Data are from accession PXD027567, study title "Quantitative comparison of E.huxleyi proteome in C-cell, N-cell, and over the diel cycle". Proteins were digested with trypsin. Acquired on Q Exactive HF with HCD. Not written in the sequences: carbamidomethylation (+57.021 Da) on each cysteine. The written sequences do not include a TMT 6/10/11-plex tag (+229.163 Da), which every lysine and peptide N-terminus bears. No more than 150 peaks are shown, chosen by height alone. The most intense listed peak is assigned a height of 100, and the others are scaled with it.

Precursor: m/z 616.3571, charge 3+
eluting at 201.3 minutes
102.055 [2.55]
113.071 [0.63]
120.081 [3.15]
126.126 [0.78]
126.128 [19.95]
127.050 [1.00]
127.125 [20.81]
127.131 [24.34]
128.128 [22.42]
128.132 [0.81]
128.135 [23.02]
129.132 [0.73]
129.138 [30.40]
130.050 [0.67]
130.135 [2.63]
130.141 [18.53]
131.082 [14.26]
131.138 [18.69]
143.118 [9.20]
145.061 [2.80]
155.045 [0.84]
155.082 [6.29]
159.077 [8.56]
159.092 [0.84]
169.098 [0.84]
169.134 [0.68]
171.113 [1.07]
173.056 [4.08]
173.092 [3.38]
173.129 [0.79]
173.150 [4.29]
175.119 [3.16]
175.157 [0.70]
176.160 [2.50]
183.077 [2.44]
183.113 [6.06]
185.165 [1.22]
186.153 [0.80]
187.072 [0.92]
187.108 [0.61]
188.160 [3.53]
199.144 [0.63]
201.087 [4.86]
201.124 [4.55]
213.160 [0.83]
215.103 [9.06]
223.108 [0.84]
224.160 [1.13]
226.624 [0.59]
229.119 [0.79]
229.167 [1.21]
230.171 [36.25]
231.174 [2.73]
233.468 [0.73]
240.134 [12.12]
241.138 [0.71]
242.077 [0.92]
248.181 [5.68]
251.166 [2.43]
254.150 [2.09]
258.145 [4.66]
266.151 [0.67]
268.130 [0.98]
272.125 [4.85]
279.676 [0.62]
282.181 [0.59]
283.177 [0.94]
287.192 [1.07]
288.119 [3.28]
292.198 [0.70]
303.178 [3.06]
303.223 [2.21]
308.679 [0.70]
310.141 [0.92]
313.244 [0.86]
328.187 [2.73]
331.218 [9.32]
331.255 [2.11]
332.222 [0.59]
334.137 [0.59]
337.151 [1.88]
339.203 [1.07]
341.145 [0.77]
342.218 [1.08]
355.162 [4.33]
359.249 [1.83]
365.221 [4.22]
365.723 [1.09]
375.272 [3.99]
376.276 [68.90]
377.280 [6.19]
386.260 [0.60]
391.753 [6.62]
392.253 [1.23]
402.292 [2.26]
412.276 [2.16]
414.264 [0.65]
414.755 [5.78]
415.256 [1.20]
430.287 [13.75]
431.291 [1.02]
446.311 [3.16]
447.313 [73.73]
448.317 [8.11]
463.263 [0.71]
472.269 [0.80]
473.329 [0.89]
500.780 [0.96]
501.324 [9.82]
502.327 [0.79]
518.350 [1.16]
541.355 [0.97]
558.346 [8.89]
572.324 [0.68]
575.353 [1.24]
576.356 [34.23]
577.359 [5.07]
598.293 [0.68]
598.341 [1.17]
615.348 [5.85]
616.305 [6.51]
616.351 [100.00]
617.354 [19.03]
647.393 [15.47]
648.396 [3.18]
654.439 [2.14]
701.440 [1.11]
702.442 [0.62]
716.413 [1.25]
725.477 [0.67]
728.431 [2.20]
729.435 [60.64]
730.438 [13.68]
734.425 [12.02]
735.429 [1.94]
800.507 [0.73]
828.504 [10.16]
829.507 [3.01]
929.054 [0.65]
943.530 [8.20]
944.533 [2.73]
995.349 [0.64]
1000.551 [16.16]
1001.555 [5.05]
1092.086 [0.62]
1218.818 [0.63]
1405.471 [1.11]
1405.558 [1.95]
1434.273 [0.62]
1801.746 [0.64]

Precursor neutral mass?
The neutral mass is 1846.049 Da, from (m/z − 1.00728) × 3.

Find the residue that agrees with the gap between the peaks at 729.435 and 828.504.
A gap of 99.069 fits valine (V), residue mass 99.068.

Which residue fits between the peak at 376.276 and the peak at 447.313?
Observed difference: 71.037. Matching residue: alanine (A). Residue mass: 71.037.

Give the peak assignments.
y1+ = 376.276, y2+ = 447.313, y2++ = 224.160, y3+ = 576.356, y4+ = 647.393, y5+ = 734.425, b1+ = 331.218, b2+ = 430.287, b3+ = 501.324, b5+ = 729.435, b6+ = 828.504, b7+ = 943.530, b8+ = 1000.551, y1-NH3+ = 359.249, y3-H2O+ = 558.346, y3-H2O++ = 279.676, y5-H2O+ = 716.413, b2-H2O+ = 412.276, b4-H2O+ = 598.341, a1+ = 303.223, a2+ = 402.292, a3+ = 473.329, a5+ = 701.440, a6+ = 800.507, int(SA-CO) = 131.082, int(VA-CO) = 143.118, int(DG-CO) = 145.061, int(SA) = 159.077, int(VA) = 171.113, int(DG) = 173.056, int(AE-CO) = 173.092, int(LS-CO) = 173.129, int(AE-H2O) = 183.077, int(LS-H2O) = 183.113, int(LV-CO) = 185.165, int(AD) = 187.072, int(VD-CO) = 187.108, int(AE) = 201.087, int(LS) = 201.124, int(LV) = 213.160, int(VD) = 215.103, int(DL) = 229.119, int(GLS-H2O) = 240.134, int(GLS) = 258.145, int(VDG) = 272.125, int(SAE) = 288.119, int(DLV) = 328.187, imm. E = 102.055, cleaved tag = 230.171, reporter = 126.126, reporter = 126.128, reporter = 127.125, reporter = 127.131, reporter = 128.128, reporter = 128.132, reporter = 128.135, reporter = 129.132, reporter = 129.138, reporter = 130.135, reporter = 130.141, reporter = 131.138, cleaved tag isotope = 231.174, int(GLS-H2O) isotope = 241.138, b1+ isotope = 332.222, y1+ isotope = 377.280, b2+ isotope = 431.291, y2+ isotope = 448.317, b3+ isotope = 502.327, y3+ isotope = 577.359, y4+ isotope = 648.396, a5+ isotope = 702.442, b5+ isotope = 730.438, y5+ isotope = 735.429, b6+ isotope = 829.507, b7+ isotope = 944.533, b8+ isotope = 1001.555

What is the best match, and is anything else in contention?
{"TVADLVDGLSAEAK": 0.99}

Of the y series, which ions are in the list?
y1, y2, y3, y4 and y5.

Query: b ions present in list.
b1, b2, b3, b5, b6, b7 and b8.

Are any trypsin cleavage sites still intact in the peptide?
No missed sites.

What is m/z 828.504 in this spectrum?
Ion b6+ is the peak at m/z 828.504: the first 6 residues (TVADLV), charge 1+.